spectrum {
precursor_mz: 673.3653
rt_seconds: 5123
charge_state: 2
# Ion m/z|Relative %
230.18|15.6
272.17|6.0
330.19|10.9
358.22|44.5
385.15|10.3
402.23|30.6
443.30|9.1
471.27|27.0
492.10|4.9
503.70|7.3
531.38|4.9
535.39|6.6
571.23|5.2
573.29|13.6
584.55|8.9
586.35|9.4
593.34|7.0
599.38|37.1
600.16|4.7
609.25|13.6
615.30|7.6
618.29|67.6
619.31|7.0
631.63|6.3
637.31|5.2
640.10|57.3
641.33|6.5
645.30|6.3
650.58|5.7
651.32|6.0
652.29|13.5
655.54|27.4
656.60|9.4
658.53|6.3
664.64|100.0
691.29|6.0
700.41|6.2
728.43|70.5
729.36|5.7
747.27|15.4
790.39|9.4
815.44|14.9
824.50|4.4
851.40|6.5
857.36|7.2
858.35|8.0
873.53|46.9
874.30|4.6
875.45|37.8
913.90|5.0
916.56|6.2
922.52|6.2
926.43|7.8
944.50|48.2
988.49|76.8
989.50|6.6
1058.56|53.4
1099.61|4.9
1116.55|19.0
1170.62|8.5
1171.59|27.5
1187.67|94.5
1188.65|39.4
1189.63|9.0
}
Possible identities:
#1 (tmt)-QIQESENIR: 99%
Calculated monoisotopic mass: 1344.7200 Da
Precursor error: -3.0 ppm
Share of listed intensity explained: 58%
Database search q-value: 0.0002
Taxon: Rattus norvegicus
Ions assigned:
m/z 330.19: a1
m/z 358.22: b1
m/z 385.15: y3-NH3
m/z 402.23: y3
m/z 443.30: a2
m/z 471.27: b2
m/z 531.38: y4
m/z 599.38: b3
m/z 618.29: y5
m/z 619.31: y5 iso1
m/z 664.64: p-H2O++
m/z 700.41: a4
m/z 728.43: b4
m/z 747.27: y6
m/z 815.44: b5
m/z 857.36: y7-H2O
m/z 858.35: y7-NH3
m/z 875.45: y7
m/z 916.56: a6
m/z 926.43: b6-H2O
m/z 944.50: b6
m/z 988.49: y8
m/z 989.50: y8 iso1
m/z 1058.56: b7
m/z 1171.59: b8

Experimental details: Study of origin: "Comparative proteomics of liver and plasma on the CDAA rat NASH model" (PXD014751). The material is from Rattus norvegicus. The protease used was trypsin. These are CID spectra acquired on Orbitrap Fusion Lumos. Low-resolution MS/MS; allow 0.5 m/z on fragment masses.